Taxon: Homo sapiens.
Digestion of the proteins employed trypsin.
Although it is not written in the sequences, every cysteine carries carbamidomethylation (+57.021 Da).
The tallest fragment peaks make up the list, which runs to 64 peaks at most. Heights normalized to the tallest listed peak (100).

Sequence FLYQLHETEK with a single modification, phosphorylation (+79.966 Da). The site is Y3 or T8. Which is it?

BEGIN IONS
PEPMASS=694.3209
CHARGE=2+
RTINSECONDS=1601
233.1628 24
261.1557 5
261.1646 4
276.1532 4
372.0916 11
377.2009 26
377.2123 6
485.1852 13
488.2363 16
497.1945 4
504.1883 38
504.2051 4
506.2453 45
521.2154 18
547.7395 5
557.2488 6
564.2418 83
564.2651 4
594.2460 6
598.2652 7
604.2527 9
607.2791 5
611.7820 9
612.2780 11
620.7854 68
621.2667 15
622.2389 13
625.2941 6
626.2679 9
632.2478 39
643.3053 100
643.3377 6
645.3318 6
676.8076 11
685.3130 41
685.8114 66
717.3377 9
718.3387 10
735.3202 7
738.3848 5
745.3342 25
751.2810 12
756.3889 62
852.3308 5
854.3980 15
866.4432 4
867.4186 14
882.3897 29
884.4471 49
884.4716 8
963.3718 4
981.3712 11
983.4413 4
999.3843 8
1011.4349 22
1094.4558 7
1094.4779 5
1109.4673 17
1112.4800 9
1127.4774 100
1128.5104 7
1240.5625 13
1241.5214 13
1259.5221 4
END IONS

Supporting ion data: y5 at 643.3053, y6 at 756.3889 and y7 at 884.4471. Fit: Y3, not T8. The site is Y3: FLY[Phospho]QLHETEK.

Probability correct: 0.99
Ions assigned: 233.1628 = a2, 276.1532 = y2, 377.2009 = y3, 488.2363 = y4-H2O, 504.1883 = b3, 506.2453 = y4, 547.7395 = b8-H2O 2+, 564.2418 = y8 2+, 598.2652 = internal LY[Phospho]QL, 604.2527 = a4, 611.7820 = y9-H2O 2+, 612.2780 = y9-H2O 2+ M+1, 620.7854 = y9 2+, 621.2667 = b9 2+, 622.2389 = internal Y[Phospho]QLH, 625.2941 = y5-H2O, 632.2478 = b4, 643.3053 = y5, 645.3318 = precursor-H3PO4 2+, 685.3130 = precursor-H2O 2+, 685.8114 = precursor-NH3 2+, 717.3377 = a5, 738.3848 = y6-H2O, 745.3342 = b5, 756.3889 = y6, 854.3980 = a6, 866.4432 = y7-H2O, 867.4186 = y7-NH3, 882.3897 = b6, 884.4471 = y7, 983.4413 = a7, 1011.4349 = b7, 1094.4779 = b8-H2O, 1109.4673 = y8-H2O, 1112.4800 = b8, 1127.4774 = y8, 1240.5625 = y9, 1241.5214 = b9